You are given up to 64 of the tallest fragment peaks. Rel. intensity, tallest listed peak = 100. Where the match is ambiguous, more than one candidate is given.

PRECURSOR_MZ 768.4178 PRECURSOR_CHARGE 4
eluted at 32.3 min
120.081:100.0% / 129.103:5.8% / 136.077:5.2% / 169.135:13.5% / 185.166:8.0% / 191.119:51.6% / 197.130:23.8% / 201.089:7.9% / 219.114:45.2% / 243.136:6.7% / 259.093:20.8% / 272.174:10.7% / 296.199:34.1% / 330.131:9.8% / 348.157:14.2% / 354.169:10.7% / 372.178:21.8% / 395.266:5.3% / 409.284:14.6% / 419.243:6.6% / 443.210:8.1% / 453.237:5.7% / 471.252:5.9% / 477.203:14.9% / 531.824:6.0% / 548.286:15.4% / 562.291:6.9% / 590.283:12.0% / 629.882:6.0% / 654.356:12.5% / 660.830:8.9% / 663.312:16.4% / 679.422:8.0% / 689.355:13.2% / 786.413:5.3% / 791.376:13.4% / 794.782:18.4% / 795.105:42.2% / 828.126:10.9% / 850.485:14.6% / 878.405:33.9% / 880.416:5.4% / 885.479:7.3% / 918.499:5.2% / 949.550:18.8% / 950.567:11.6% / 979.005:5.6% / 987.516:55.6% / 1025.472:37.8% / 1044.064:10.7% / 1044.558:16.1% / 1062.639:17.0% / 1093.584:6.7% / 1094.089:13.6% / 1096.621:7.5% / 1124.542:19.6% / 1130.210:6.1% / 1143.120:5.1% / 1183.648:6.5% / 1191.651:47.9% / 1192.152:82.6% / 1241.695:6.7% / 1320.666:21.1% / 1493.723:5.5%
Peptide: FAEEIVPVVIPQKKGDPVVFSQDEFPR, probability 99%
Modified residues: none | Formula: C143H220N34O41 | Theoretical neutral mass: 3069.6175 Da | Mass error: +8.0 ppm | Bonds covered: 18 of 26 | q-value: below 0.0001 | Protein match: Acetyl-CoA acetyltransferase (DEACI_1120, A0A8S0XVR6) | Position in protein: 195-221 | Organism: Acididesulfobacillus acetoxydans | Observed mass: 3069.642 Da | Order taken from the database: F1-A2, P11-D16, P17-V18, P26-R27
Annotation: 120.08 immonium F | 1192.15 y21++ iso1 | 987.52 y17++ | 191.12 a2 | 1191.65 y21++ | 219.11 b2 | 1025.47 y8 | 296.20 internal VPV | 878.41 y7 | 197.13 internal VP | 372.18 internal EEI | 1320.67 y11 | 259.09 internal EE | 1124.54 y9 | 794.78 y21+++ | 663.31 y5 | 1044.56 y18++ iso1 | 548.29 y4 | 477.20 b4 | 409.28 internal IVPV | 348.16 b3 | 1094.09 y19++ iso1 | 169.14 internal VP-CO | 791.38 y6 | 689.36 b6 | 590.28 b5 | 354.17 internal EEI-H2O | 1044.06 y18++ | 272.17 y2 | 330.13 internal AEE | 660.83 y11++ | 201.09 internal AE | 885.48 b8 | 562.29 a5 | 1093.58 y19++ | 243.14 internal EI | 419.24 y3 | 979.01 y17-NH3++ | 395.27 internal VPVV | 786.41 b7 | 1143.12 y20++

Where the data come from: The sample was obtained from Acididesulfobacillus acetoxydans. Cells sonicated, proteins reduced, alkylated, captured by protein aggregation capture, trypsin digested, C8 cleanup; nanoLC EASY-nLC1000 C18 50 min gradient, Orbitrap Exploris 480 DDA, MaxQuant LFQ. Recorded for this sample: strain: DSM 29876; material: cells; medium: anoxic basal medium with glycerol and yeast extract; time: mid-exponential phase; treatment: sulfate as electron acceptor (20 mM sulfate). Enzyme: trypsin. MS instrument: Orbitrap Exploris 480 | fragmentation: HCD.